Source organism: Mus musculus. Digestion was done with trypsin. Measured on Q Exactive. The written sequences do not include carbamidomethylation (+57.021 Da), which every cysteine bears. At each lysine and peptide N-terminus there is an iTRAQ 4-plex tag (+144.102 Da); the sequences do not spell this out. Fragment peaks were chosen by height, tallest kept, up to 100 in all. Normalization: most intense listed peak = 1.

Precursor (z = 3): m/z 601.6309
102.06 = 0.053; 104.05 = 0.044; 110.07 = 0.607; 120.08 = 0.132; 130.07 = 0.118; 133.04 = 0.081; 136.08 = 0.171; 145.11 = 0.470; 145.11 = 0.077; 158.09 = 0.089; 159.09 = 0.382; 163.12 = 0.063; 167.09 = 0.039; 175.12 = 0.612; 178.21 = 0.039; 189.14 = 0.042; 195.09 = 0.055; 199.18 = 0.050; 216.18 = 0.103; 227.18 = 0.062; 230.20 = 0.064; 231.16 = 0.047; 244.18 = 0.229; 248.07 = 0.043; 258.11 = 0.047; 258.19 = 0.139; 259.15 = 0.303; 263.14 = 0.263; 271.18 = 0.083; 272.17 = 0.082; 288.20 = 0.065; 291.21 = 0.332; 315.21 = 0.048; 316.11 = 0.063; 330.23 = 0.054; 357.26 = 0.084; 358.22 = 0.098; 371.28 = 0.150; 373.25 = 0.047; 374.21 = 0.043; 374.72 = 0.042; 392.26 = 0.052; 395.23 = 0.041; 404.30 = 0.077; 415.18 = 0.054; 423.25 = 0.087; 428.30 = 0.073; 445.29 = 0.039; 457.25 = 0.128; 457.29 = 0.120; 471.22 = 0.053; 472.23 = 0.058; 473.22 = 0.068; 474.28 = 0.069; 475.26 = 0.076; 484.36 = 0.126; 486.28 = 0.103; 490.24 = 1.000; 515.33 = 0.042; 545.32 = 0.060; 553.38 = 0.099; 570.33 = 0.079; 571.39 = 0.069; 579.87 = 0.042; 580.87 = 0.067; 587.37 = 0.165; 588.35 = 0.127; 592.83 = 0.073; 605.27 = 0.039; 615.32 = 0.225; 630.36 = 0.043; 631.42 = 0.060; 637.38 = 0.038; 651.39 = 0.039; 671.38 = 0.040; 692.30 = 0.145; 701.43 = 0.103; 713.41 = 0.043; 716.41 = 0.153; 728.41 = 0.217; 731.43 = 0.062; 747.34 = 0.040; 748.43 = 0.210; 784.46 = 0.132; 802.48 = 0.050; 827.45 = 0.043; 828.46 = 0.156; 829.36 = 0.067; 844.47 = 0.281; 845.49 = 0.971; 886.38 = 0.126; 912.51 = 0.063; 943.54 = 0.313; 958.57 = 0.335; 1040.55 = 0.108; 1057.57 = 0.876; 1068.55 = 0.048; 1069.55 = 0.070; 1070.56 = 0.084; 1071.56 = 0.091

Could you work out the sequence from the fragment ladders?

Given a precursor m/z of 601.6309 and a charge of 3+, the neutral mass equals 1801.871 Da.

y ladder (C-terminus first), start = water + proton (19.018):
y1 175.12: +156.10 = R
y ion 490.24: +315.12 = a gap (could be E + W, in either order)
y ion 605.27: +115.03 = D
y ion 692.30: +87.03 = S
y ion 829.36: +137.06 = H
y ion 886.38: +57.02 = G
What remains between the final y ion and the whole peptide (MH+)? 916.50 = an unread stretch

Here is the b series, read from the N-terminus and starting from a proton (1.007):
b1 258.19: +257.18 = L/I with the terminal +144.10
b2 371.28: +113.09 = L/I
b3 484.36: +113.08 = L/I
b4 571.39: +87.03 = S
b5 731.43: +160.04 = C(+57.02)

Given the precursor mass, the b ion at 731.43 and the y ion at 886.38 break bonds that are 186.08 apart: W

Together the steps give LLLSCWGHSD<gap 315.12>R, with each open stretch written as its mass. Any L could be I.

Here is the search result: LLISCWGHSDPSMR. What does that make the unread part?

315.12: PSM, 315.125 by calculation
Peptide mass: 1801.873 Da (calculated).

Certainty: 0.99
Identified fragments: 104.05: imm M, 110.07: imm H, 133.04: imm C(cam), 145.11: whole tag, 158.09: y1-17, 159.09: imm W, 175.12: y1, 230.20: a1, 258.19: b1, 371.28: b2, 415.18: y7^2+, 472.23: y4-18, 473.22: y4-17, 484.36: b3, 490.24: y4, 553.38: b4-18, 571.39: b4, 605.27: y5, 692.30: y6, 713.41: b5-18, 731.43: b5, 829.36: y7, 886.38: y8